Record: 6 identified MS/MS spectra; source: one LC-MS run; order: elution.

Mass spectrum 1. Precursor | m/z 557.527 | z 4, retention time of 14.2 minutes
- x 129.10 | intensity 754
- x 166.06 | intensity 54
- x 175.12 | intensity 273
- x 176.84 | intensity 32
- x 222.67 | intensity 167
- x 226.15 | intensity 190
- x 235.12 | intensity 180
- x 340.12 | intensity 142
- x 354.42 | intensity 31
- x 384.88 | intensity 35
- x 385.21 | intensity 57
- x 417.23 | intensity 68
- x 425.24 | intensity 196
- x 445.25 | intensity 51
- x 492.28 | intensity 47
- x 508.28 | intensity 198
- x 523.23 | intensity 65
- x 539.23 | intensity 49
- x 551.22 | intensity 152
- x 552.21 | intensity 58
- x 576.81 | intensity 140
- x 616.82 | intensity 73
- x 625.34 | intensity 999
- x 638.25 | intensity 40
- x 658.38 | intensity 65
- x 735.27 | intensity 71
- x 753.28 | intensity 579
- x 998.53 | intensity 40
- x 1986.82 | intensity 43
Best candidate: [-17.0265]-QSSQHSDPKPHSNRPSTVVR
Estimated confidence: fairly confident, 90%
Other candidates: none
Peak identities:
| m/z | ion |
|---|---|
| 175.12 | y_1 |
| 226.15 | int. PK |
| 235.12 | int. PH |
| 340.12 | int. HSD |
| 384.88 | y_10+++ |
| 417.23 | y_11+++ |
| 492.28 | y_13+++ |
| 508.28 | y_9++ |
| 551.22 | b_5 |
| 576.81 | y_10++ |
| 616.82 | y_11-NH3++ |
| 625.34 | y_11++ |
| 638.25 | b_6 |
| 658.38 | y_6 |
| 735.27 | b_7-H2O |
| 753.28 | b_7 |
| 998.53 | y_9-NH3 |

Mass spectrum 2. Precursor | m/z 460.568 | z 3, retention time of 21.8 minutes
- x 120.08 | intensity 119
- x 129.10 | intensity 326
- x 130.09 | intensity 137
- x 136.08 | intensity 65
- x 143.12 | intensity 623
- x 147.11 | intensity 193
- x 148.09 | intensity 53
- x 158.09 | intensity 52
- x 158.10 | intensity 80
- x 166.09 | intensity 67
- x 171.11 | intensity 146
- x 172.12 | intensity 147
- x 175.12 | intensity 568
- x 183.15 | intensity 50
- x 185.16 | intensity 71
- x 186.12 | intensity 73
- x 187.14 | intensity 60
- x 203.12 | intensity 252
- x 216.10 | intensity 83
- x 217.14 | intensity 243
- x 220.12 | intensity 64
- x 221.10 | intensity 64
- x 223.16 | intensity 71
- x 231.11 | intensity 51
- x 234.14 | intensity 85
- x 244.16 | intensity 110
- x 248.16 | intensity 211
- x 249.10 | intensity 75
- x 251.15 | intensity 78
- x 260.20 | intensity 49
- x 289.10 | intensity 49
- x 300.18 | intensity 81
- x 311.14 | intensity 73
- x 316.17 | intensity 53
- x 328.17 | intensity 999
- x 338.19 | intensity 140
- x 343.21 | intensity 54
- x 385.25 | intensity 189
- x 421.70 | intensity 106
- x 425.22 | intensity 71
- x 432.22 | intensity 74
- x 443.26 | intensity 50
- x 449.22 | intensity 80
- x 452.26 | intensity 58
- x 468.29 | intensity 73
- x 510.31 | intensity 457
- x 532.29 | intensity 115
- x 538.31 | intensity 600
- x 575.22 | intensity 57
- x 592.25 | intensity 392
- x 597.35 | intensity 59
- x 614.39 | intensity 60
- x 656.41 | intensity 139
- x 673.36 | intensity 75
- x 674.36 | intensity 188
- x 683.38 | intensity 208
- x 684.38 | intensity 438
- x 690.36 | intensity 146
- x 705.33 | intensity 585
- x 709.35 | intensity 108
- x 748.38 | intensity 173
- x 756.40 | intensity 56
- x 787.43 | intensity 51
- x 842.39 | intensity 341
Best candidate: RGNPLHLC[+57.0215]QER
Estimated confidence: confident, 99%
Other candidates: none
Peak identities:
| m/z | ion |
|---|---|
| 158.09 | y_1-NH3 |
| 175.12 | y_1 |
| 300.18 | a_3 |
| 311.14 | b_3-NH3 |
| 328.17 | b_3 |
| 338.19 | b_6++ |
| 421.70 | y_6++ |
| 425.22 | b_4 |
| 432.22 | y_3 |
| 510.31 | a_5 |
| 538.31 | b_5 |
| 575.22 | y_4-NH3 |
| 592.25 | y_4 |
| 705.33 | y_5 |
| 842.39 | y_6 |

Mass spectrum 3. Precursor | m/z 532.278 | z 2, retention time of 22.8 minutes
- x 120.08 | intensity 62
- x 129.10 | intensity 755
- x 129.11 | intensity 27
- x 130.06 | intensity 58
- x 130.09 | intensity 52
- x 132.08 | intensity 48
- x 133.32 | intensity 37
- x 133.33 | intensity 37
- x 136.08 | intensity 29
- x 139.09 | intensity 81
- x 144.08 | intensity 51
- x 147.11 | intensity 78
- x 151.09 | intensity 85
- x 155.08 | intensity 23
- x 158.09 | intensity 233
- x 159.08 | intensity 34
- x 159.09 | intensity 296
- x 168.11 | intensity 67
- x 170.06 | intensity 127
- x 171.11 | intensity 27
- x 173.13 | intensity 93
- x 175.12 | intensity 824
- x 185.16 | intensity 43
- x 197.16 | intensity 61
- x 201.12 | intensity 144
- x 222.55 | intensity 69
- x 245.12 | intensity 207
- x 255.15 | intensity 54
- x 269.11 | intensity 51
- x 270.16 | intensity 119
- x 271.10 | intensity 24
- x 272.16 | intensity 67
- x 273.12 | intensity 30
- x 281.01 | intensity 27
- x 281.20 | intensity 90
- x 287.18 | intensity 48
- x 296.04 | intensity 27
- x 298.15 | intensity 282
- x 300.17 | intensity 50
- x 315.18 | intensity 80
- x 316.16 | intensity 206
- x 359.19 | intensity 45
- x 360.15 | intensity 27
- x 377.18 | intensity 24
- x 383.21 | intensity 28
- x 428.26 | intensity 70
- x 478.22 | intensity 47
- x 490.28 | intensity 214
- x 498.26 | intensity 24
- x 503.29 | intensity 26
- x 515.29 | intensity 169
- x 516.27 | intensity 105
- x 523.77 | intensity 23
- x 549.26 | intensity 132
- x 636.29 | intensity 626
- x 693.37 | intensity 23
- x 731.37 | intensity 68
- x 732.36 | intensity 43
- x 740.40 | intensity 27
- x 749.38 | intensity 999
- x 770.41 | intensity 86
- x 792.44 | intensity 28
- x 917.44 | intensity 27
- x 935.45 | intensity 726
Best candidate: KWLSATSDR
Estimated confidence: confident, 99%
Other candidates: none
Peak identities:
| m/z | ion |
|---|---|
| 129.11 | Imm-R |
| 158.09 | y_1-NH3 |
| 159.08 | int. SA |
| 159.09 | Imm-W |
| 173.13 | int. LS-CO |
| 175.12 | y_1 |
| 201.12 | int. LS |
| 273.12 | y_2-NH3 |
| 287.18 | a_2 |
| 298.15 | b_2-NH3 |
| 300.17 | int. WL |
| 315.18 | b_2 |
| 360.15 | y_3-NH3 |
| 377.18 | y_3 |
| 428.26 | b_3 |
| 478.22 | y_4 |
| 515.29 | b_4 |
| 549.26 | y_5 |
| 636.29 | y_6 |
| 731.37 | y_7-H2O |
| 749.38 | y_7 |
| 917.44 | y_8-H2O |
| 935.45 | y_8 |

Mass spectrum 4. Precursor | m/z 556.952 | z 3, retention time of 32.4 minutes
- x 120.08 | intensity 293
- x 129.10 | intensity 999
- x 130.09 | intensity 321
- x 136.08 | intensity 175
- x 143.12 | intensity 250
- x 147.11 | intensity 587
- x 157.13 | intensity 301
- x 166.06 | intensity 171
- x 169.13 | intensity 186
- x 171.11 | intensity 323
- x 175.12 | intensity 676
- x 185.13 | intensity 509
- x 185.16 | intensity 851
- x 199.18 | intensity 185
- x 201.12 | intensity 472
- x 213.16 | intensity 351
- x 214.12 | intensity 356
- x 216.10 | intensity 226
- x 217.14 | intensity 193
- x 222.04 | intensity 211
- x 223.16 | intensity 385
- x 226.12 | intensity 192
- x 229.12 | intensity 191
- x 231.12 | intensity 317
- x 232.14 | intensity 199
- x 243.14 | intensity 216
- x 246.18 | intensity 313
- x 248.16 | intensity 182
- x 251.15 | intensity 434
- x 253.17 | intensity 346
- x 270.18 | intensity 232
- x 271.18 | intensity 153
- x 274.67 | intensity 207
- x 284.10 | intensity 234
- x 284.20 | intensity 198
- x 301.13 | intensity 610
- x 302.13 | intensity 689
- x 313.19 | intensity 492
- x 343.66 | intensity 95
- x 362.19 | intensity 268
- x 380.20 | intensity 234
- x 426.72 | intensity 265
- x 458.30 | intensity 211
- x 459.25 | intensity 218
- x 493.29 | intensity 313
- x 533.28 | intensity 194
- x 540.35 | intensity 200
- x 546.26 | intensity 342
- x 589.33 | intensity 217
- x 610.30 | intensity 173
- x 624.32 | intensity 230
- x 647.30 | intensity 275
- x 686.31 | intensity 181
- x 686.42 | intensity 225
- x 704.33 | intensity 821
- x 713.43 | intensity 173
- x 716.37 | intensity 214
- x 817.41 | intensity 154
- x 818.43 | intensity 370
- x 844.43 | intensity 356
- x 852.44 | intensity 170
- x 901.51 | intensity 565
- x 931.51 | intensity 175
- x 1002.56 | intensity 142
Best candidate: NKHIMIDLGTGNNNK
Estimated confidence: confident, 99%
Other candidates: none
Peak identities:
| m/z | ion |
|---|---|
| 129.10 | y_1-H2O |
| 130.09 | y_1-NH3 |
| 147.11 | y_1 |
| 216.10 | int. GTG |
| 226.12 | b_2-NH3 |
| 243.14 | b_2 |
| 343.66 | y_7-H2O++ |
| 362.19 | b_3-H2O |
| 380.20 | b_3 |
| 426.72 | b_7++ |
| 493.29 | b_4 |
| 546.26 | y_5 |
| 624.32 | b_5 |
| 647.30 | y_6 |
| 686.31 | y_7-H2O |
| 704.33 | y_7 |
| 817.41 | y_8 |
| 852.44 | b_7 |

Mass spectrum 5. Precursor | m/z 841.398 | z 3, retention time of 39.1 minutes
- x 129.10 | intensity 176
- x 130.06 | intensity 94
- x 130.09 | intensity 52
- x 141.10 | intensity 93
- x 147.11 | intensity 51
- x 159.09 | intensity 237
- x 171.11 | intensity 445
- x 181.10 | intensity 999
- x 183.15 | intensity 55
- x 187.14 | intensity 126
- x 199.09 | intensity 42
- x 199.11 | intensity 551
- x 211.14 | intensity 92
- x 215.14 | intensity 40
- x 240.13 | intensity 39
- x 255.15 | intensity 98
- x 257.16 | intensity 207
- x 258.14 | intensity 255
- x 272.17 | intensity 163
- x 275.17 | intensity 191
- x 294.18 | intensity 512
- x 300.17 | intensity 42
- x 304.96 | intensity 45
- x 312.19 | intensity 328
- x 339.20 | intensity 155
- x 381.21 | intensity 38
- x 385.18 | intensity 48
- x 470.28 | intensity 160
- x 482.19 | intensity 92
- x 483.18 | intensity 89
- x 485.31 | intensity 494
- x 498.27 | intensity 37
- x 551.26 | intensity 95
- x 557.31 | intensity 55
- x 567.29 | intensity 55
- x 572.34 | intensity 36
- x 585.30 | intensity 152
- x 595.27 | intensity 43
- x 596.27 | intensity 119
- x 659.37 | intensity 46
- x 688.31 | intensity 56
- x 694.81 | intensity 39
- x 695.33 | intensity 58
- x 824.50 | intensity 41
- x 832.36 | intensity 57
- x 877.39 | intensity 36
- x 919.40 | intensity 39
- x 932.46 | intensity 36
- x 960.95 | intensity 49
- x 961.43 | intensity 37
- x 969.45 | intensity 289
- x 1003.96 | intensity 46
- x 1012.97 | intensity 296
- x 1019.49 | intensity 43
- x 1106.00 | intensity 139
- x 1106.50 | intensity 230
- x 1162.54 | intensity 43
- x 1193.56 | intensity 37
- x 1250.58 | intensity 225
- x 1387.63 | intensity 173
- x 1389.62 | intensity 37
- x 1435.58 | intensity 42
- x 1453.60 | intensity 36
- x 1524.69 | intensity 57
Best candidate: PTLWSPSTQHHGSSSGSESSPLQK
Estimated confidence: confident, 99%
Other candidates: none
Peak identities:
| m/z | ion |
|---|---|
| 129.10 | y_1-H2O |
| 130.09 | y_1-NH3 |
| 147.11 | y_1 |
| 159.09 | Imm-W |
| 171.11 | a_2 |
| 181.10 | b_2-H2O |
| 183.15 | int. PL-CO |
| 187.14 | int. TL-CO |
| 199.11 | b_2 |
| 211.14 | int. PL |
| 215.14 | int. TL |
| 257.16 | y_2-H2O |
| 258.14 | y_2-NH3 |
| 272.17 | int. LW-CO |
| 275.17 | y_2 |
| 294.18 | b_3-H2O |
| 300.17 | int. LW |
| 312.19 | b_3 |
| 339.20 | int. PLQ |
| 470.28 | a_4 |
| 485.31 | y_4 |
| 498.27 | b_4 |
| 551.26 | int. PSTQH |
| 557.31 | a_5 |
| 567.29 | b_5-H2O |
| 572.34 | y_5 |
| 585.30 | b_5 |
| 659.37 | y_6 |
| 688.31 | int. PSTQHH |
| 877.39 | y_17++ |
| 932.46 | y_9 |
| 960.95 | y_19-NH3++ |
| 969.45 | y_19++ |
| 1003.96 | y_20-H2O++ |
| 1012.97 | y_20++ |
| 1019.49 | y_10 |
| 1106.00 | y_21++ |
| 1106.50 | y_21++ iso1 |
| 1162.54 | y_22++ |
| 1193.56 | y_12 |
| 1250.58 | y_13 |
| 1387.63 | y_14 |
| 1524.69 | y_15 |

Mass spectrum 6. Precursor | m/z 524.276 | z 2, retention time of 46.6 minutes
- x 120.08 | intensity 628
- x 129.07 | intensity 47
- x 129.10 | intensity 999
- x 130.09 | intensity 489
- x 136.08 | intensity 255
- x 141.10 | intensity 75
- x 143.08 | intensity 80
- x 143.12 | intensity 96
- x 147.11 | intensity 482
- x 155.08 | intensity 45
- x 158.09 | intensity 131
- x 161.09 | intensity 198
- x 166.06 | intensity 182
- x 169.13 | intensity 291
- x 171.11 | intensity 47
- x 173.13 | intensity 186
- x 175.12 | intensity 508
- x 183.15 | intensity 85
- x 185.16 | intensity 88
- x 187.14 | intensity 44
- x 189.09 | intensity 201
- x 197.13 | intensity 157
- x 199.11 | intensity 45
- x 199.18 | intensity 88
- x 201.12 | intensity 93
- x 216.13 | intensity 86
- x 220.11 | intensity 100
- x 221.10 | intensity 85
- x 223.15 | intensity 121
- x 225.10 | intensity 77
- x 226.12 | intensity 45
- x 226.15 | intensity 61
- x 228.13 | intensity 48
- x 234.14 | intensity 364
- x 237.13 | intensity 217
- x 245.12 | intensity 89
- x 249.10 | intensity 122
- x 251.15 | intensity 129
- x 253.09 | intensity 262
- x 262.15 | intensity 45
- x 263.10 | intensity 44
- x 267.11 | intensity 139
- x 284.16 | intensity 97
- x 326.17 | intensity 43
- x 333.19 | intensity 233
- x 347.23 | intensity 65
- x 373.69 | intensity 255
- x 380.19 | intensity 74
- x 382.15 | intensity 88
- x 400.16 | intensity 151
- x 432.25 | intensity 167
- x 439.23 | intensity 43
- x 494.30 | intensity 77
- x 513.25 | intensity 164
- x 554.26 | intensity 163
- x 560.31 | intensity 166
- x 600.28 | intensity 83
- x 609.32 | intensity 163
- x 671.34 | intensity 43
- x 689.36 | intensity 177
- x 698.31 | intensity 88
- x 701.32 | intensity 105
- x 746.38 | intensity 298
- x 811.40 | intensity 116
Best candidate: TSIHDFLSK
Estimated confidence: confident, 99%
Other candidates: none
Peak identities:
| m/z | ion |
|---|---|
| 120.08 | Imm-F |
| 129.10 | y_1-H2O |
| 130.09 | y_1-NH3 |
| 147.11 | y_1 |
| 161.09 | a_2 |
| 189.09 | b_2 |
| 216.13 | y_2-H2O |
| 234.14 | y_2 |
| 284.16 | b_3-H2O |
| 347.23 | y_3 |
| 373.69 | y_6++ |
| 400.16 | int. HDF |
| 439.23 | b_4 |
| 494.30 | y_4 |
| 513.25 | int. IHDF |
| 554.26 | b_5 |
| 609.32 | y_5 |
| 701.32 | b_6 |
| 746.38 | y_6 |
Likely interfering peptide: KSLPVSGTLEQVASR/3 at m/z 524.63, with y_1 175.12, y_2 262.15, y_3 333.19, y_4 432.25, y_5 560.31, y_6 689.36

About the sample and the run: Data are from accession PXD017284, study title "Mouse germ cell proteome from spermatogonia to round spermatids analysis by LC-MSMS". Material from Mus musculus was analysed. Proteomic profiling of mouse male germ cells isolated at nine sub-stages of spermatogenesis, from spermatogonia through meiosis to round spermatids. Each sample's peptides were split into five high-pH fractions and each fraction was analysed three times. Recorded for this sample: material: male germ cells; fraction: fraction 4. The enzyme used for digestion was trypsin. How were the spectra acquired? On Q Exactive HF, using HCD.